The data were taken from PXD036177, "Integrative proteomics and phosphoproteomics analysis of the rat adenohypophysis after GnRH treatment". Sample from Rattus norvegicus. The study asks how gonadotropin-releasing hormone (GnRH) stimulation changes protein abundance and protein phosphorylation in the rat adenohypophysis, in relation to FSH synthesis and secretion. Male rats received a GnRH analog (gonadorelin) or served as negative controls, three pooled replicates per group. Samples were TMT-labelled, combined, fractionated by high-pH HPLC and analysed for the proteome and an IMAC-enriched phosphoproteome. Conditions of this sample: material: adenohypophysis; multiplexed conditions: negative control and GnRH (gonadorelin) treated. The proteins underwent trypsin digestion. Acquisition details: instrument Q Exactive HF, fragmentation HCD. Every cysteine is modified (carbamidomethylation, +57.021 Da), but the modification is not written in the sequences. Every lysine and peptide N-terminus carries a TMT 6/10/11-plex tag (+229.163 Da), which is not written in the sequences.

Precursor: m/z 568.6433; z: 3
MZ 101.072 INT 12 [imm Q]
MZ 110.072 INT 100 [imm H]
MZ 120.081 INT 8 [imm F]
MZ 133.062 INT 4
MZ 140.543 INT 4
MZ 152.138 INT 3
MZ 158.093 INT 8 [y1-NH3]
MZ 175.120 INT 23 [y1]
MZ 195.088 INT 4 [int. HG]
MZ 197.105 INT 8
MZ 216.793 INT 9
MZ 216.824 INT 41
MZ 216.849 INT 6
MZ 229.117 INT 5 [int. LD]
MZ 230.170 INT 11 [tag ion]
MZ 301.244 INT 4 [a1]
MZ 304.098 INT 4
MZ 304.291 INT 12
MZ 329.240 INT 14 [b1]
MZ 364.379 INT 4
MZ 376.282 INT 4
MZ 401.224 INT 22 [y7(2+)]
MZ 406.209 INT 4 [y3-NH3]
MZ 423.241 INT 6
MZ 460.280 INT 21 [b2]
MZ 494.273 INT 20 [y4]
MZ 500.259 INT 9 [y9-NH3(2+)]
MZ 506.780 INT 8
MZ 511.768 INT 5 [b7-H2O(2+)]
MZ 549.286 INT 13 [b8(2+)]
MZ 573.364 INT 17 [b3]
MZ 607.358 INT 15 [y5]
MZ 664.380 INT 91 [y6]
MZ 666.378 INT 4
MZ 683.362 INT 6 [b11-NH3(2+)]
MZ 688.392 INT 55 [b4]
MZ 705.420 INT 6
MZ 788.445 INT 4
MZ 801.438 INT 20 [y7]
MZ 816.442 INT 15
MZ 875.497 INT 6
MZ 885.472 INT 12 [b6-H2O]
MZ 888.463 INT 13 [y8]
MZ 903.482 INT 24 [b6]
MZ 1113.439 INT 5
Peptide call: VMLDQSHGLATFR (confident)
Elemental formula: C72[13C]4H123N20[15N]O21S | Error: +3.1 ppm | Intensity explained: 78% | Neutral mass: 1702.908 Da